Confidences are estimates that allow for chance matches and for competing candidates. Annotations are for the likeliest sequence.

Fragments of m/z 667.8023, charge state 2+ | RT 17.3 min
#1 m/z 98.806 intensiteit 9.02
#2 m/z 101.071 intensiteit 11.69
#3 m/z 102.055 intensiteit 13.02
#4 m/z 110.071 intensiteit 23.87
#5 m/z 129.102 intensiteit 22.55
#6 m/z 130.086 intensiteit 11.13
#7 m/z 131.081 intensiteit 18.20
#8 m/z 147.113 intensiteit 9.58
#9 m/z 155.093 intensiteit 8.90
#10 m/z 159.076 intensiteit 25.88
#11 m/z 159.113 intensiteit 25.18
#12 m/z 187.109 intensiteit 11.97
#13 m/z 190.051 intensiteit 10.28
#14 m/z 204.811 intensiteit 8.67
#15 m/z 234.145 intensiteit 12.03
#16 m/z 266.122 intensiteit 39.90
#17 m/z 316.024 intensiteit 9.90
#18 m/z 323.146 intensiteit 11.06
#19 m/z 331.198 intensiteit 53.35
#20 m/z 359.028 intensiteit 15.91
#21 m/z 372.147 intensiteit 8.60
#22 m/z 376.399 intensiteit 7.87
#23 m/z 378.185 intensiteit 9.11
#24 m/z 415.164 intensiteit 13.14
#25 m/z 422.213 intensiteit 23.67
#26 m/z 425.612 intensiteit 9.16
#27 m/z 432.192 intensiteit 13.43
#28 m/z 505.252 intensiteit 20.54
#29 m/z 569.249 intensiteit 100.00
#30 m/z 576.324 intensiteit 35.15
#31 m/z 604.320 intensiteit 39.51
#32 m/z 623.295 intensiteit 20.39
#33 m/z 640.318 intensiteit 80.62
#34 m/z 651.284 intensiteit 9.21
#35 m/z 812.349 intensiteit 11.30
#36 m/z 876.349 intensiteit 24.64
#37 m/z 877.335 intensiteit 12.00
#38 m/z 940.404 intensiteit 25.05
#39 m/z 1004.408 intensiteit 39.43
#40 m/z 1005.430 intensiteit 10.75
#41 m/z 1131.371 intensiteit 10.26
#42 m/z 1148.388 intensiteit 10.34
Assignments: 147.113: y1 +K, 234.145: y2 +S, 331.198: y3 +P, 190.051: b1 +(ac)-M(ox), 876.349: b7, 1004.408: b8 +Q, 129.102: y1-H2O, 130.086: y1-NH3, 812.349: b7-CH4SO, 101.071: imm(Q), 102.055: imm(E)
Interpretation: (ac)-M(ox)QRADSEQPSK, probability 99%
Molecular formula: C52H87N17O22S
Monoisotopic mass: 1333.5932 Da
Error: -2.4 ppm
Protein match: Deoxynucleoside triphosphate triphosphohydrolase SAMHD1 (SAMHD1, Q9Y3Z3)
Position in protein: 1-11
Observed mass: 1333.590 Da
Order not shown by the fragments: Q2-E7

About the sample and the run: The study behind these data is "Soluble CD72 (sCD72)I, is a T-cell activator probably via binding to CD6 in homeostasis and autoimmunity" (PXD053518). Sample origin: Homo sapiens. Recorded for this sample: material: activated CD4+ T cells; clinical group: healthy; extract: anti-V5 immunoprecipitation, in-gel tryptic digest. Proteolysis was carried out with trypsin. MS/MS on Q Exactive HF, fragmentation by HCD.